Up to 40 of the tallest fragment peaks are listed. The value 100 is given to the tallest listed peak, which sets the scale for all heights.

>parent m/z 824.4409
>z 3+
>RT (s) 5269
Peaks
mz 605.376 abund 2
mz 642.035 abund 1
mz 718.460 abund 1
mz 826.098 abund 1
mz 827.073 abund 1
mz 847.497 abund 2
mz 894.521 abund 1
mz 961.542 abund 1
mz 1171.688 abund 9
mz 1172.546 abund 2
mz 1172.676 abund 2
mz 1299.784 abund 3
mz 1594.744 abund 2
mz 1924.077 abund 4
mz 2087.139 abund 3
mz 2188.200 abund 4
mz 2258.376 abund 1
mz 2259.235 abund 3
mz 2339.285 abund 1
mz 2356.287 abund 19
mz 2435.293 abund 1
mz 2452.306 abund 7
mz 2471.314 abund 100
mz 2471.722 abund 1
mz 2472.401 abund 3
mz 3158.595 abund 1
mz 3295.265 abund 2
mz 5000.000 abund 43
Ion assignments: 605.376 is y5+, 718.460 is y6+, 847.497 is y7+, 961.542 is y8+, 1171.688 is y10+, 1299.784 is y11+, 1924.077 is y16+, 2087.139 is y17+, 2188.200 is y18+, 2259.235 is y19+, 2356.287 is y20+, 1172.546 is b10+, 2339.285 is y20-NH3+, 2471.314 is precursor+
Suggested sequence: DPATYHIC(cam)TLKPLNEIFALVR
Est. probability: 0.99
Not ruled out: none found
Calculated mass: 2470.3043 Da; Matched intensity: 70%; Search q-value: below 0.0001; Measured neutral mass: 2470.301 Da

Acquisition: Organism(s): Adineta vaga. The peptides come from proteins digested with trypsin. The instrument used was timsTOF Pro.